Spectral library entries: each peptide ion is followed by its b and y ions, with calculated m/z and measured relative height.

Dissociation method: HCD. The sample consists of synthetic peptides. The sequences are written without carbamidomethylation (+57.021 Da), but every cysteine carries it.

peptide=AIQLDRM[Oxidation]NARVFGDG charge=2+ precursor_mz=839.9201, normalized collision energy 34
185.128 47 b2
191.066 16 y2
248.088 14 y3
313.187 84 b3
395.156 31 y4
426.271 8 b4
494.225 10 y5
569.775 75 y10++
593.311 23 b10++
650.326 9 y6
697.399 26 b6
716.380 11 b12++
721.363 29 y7
802.404 100 b14++
835.406 30 y8

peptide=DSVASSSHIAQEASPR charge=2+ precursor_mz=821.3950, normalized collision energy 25
175.119 3 y1
272.172 31 y2
302.135 31 b3
359.204 28 y3
373.172 19 b4
430.241 32 y4
460.204 5 b5
504.765 10 y9++
547.236 3 b6
548.281 3 y10++
559.283 23 y5
591.797 16 y11++
635.313 57 y12++
670.831 70 y13++
687.342 28 y6
720.365 38 y14++
758.379 100 y7
763.882 71 y15++
771.327 42 b8
871.463 54 y8
884.411 62 b9
955.448 21 b10
1008.522 45 y9
1083.506 12 b11
1095.554 39 y10
1182.586 37 y11
1212.549 20 b12
1269.618 40 y12
1283.586 22 b13
1340.655 23 y13
1370.618 18 b14

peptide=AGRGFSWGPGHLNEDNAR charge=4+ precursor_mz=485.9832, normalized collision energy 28
129.066 1 b2
175.119 3 y1
246.156 2 y2
285.167 1 b3
288.648 2 b6++
342.188 1 b4
360.199 9 y3
374.848 9 y10+++
381.688 4 b7++
393.855 3 y11+++
410.198 2 b8++
455.881 1 y12+++
475.226 7 y4
484.731 16 y8++
489.257 10 b5
513.242 10 y9++
555.765 1 b11++
561.768 54 y10++
576.289 26 b6
590.279 100 y11++
604.269 5 y5
604.956 1 y16+++
623.963 2 y17+++
683.318 10 y12++
718.311 15 y6
726.834 1 y13++
733.850 1 b14++
762.368 5 b7
819.390 4 b8
831.396 13 y7
968.454 1 y8
1025.476 2 y9

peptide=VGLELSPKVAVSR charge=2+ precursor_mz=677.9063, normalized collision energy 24
175.119 7 y1
262.151 8 y2
270.181 7 b3
399.224 36 b4
422.256 5 y8++
432.257 8 y4
478.798 21 y9++
512.308 23 b5
543.319 46 y10++
599.340 10 b6
599.861 38 y11++
628.372 41 y12++
756.473 94 y7
843.505 100 y8
923.556 6 b9
956.589 46 y9
1085.631 10 y10

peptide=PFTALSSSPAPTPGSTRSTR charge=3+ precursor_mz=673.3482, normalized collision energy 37
175.119 33 y1
245.128 53 b2
276.167 3 y2
346.176 49 b3
363.199 7 y3
417.213 29 b4
431.230 23 y8++
481.754 3 y9++
530.281 49 y10++
565.799 11 y11++
614.326 76 y12++
657.842 27 y13++
701.358 48 y14++
744.874 100 y15++
801.416 55 y16++
828.423 5 b17++
836.934 30 y17++
861.454 14 y8
887.458 61 y18++
888.446 29 b9
960.992 22 y19++
1059.554 15 y10
1227.644 7 y12

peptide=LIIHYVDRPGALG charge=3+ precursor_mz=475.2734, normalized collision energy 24
189.123 6 y2
227.175 8 b2
239.163 1 b4++
320.694 1 b5++
340.259 1 b3
474.251 1 y9++
477.318 3 b4
542.780 13 y10++
570.336 1 y6
582.830 4 b10++
599.322 49 y11++
618.348 100 b11++
640.382 2 b5
655.864 21 y12++
674.890 26 b12++
685.363 5 y7
739.450 1 b6
784.431 5 y8
854.477 1 b7
947.495 10 y9
1084.553 1 y10

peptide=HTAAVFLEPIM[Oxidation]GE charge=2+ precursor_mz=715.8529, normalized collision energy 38
148.060 21 y1
205.082 17 y2
239.114 57 b2
310.151 19 b3
314.166 5 b6++
352.117 100 y3
370.708 13 b7++
381.188 63 b4
435.229 7 b8++
465.201 11 y4
480.257 75 b5
562.254 47 y5
627.325 68 b6
691.297 1 y6
740.409 33 b7
869.452 62 b8
966.504 3 b9
1079.588 3 b10

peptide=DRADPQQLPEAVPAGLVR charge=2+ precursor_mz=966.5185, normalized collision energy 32
175.119 9 y1
272.135 1 b2
343.172 7 b3
458.199 100 b4
611.297 1 b11++
612.383 7 y6
737.922 1 y14++
782.488 6 y8
811.369 1 b7
909.005 33 y17++
924.453 5 b8
1008.584 15 y10
1121.668 4 y11
1150.549 4 b10
1249.726 1 y12
1320.654 4 b12
1474.838 41 y14

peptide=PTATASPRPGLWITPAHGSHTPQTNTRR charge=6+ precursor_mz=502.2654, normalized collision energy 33
175.119 18 y1
199.108 23 b2
270.145 9 b3
291.495 3 y7+++
371.193 6 b4
388.212 3 y6++
391.711 2 b8++
418.881 5 y11+++
436.738 30 y7++
442.230 6 b5
464.568 81 y12+++
468.749 9 b10++
487.262 12 y8++
488.247 25 y13+++
520.598 100 y14+++
525.291 48 b11++
529.262 8 b6
546.311 2 y4
554.280 37 y15+++
555.792 6 y9++
599.308 8 y10++
618.330 30 b12++
627.819 62 y11++
674.872 4 b13++
696.348 27 y12++
731.867 14 y13++
780.393 19 y14++
782.416 2 b8
872.470 3 y7
1049.574 9 b11
1235.653 4 b12

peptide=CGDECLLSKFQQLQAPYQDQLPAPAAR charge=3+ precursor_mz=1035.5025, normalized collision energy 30
175.119 15 y1
218.059 7 b2
333.086 17 b3
414.246 27 y4
462.129 10 b4
582.336 100 y6
622.160 7 b5
663.844 36 y12++
695.420 22 y7
699.362 14 y13++
733.824 14 b12++
735.244 7 b6
823.478 18 y8
848.328 13 b7
889.914 9 b15++
938.505 25 y9
1066.564 13 y10
1326.680 96 y12
1397.717 29 y13